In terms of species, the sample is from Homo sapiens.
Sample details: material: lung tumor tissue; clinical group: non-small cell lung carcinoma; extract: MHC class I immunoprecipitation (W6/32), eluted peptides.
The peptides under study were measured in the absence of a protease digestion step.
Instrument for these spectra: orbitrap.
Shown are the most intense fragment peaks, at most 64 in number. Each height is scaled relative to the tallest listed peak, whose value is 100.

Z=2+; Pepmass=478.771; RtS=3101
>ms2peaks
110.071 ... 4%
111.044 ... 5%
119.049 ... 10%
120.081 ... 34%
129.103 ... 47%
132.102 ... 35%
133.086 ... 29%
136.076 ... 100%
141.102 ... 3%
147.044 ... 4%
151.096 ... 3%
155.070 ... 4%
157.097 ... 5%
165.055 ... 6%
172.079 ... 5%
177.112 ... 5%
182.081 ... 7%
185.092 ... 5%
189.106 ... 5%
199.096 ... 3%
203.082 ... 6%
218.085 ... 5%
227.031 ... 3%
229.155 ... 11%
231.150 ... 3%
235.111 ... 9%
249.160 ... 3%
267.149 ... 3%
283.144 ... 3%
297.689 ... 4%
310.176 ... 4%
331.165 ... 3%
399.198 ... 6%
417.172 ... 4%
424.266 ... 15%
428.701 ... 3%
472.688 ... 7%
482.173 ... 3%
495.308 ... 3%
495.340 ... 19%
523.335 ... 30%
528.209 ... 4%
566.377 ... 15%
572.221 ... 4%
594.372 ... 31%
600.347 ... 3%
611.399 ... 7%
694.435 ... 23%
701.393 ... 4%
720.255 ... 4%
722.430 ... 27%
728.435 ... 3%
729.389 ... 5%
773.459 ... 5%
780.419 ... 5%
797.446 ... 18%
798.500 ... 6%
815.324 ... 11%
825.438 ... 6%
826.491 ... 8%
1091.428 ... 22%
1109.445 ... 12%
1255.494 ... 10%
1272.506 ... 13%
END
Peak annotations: 132.102: y1 +L | 235.111: y2 +C | 424.266: b4 | 523.335: b5 +V | 594.372: b6 +A | 297.689: b6^2+ | 722.430: b7 +Q | 825.438: b8 +C | 495.340: a5 | 566.377: a6 | 694.435: a7 | 797.446: a8
Peptide: RPGLVAQCL (0.98)
Modifications: none
Theoretical neutral mass: 955.5273 Da
Share of listed intensity explained: 33%
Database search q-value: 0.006
Protein: E3 ubiquitin-protein ligase HECTD3 (HECTD3, Q5T447)
Protein positions: 452-460
Species: Homo sapiens
Precursor neutral mass: 955.527 Da
Residues the ladder does not order: R1-L4